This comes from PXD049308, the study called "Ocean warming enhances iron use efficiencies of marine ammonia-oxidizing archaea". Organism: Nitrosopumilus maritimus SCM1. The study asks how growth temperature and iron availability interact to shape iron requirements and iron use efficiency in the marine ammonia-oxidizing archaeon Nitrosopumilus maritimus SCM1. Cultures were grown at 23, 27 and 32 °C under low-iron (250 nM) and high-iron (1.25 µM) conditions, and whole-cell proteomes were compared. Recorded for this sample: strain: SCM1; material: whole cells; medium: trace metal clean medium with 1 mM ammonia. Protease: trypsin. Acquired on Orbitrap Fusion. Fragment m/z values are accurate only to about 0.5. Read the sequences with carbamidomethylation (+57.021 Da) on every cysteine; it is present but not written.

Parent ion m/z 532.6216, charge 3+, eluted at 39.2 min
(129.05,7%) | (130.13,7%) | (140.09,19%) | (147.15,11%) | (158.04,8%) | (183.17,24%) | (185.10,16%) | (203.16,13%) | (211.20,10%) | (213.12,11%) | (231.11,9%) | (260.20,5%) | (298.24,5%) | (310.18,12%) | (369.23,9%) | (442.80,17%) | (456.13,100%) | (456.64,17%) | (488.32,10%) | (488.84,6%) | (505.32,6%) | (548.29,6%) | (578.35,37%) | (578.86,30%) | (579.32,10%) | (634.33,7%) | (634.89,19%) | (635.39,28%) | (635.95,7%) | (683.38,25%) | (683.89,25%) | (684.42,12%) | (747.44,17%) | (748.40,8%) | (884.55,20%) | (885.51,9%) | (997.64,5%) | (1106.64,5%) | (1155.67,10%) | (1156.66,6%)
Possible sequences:
* ETPLSAIHLENMLK (0.99)
PTMs: none
Molecular formula: C70H118N18O22S
Mass error: +2.6 ppm
Intensity explained: 60%
Bonds covered: 10 of 13
From protein: Flavin prenyltransferase UbiX (ubiX, A9A5F6)
Protein positions: 122-135
Protein's organism: Nitrosopumilus maritimus
Measured neutral mass: 1594.843 Da
What each peak is:
ion	m/z
y1-H2O	129.05
y1	147.15
a2	203.16
b2-H2O	213.12
b2	231.11
y2	260.20
b3-H2O	310.18
y7²⁺	442.80
y12³⁺	456.13
y4-NH3	488.32
y4	505.32
y10²⁺	578.35
y5	634.33
y11²⁺	634.89
y12²⁺	683.38
y6	747.44
y6 iso1	748.40
y7	884.55
y7 iso1	885.51
y8	997.64
y10	1155.67
y10 iso1	1156.66